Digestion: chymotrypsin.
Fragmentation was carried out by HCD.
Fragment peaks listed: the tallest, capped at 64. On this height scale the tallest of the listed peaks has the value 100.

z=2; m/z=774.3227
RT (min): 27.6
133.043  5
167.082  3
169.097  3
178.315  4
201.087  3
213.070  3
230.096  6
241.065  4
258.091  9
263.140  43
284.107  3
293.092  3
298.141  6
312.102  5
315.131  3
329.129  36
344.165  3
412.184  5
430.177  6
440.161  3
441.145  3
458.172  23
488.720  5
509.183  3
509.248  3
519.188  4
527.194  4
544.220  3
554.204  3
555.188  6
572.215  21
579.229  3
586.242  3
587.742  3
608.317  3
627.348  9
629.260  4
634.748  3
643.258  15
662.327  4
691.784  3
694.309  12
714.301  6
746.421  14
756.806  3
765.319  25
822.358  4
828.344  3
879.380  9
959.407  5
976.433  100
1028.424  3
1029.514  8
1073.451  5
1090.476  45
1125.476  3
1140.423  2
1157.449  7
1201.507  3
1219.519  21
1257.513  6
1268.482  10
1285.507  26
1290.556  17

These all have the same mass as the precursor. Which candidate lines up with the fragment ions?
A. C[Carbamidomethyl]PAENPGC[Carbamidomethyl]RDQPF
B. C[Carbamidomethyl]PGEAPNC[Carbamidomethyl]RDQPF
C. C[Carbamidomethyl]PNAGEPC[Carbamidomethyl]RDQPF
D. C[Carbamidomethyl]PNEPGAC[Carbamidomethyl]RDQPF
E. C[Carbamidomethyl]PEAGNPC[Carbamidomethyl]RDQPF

Candidate A, C[Carbamidomethyl]PAENPGC[Carbamidomethyl]RDQPF. Looking at matched b and y ions, we get 19 for A, 11 for B, 11 for C, 11 for D and 13 for E.

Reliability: firm
Explained peaks: a1 = 133.043; internal-PA = 169.097; internal-AE = 201.087; a2 = 230.096; b2 = 258.091; y2 = 263.140; internal-PAE = 298.141; internal-AEN = 315.131; b3 = 329.129; internal-PAEN = 412.184; a4 = 430.177; b4-H2O = 440.161; b4 = 458.172; y8 2+ = 488.720; a5 = 544.220; b5-H2O = 554.204; b5-NH3 = 555.188; b5 = 572.215; b10 2+ = 579.229; internal-PGC[Carbamidomethyl]RD = 586.242; b11-NH3 2+ = 634.748; b11 2+ = 643.258; y5 = 662.327; b12 2+ = 691.784; y12 2+ = 694.309; internal-PGC[Carbamidomethyl]RDQ = 714.301; precursor-H2O 2+ = 765.319; y6 = 822.358; y7 = 879.380; y8-NH3 = 959.407; y8 = 976.433; y9-NH3 = 1073.451; y9 = 1090.476; b10-NH3 = 1140.423; b10 = 1157.449; y10-H2O = 1201.507; y10 = 1219.519; a11 = 1257.513; b11-NH3 = 1268.482; b11 = 1285.507; y11 = 1290.556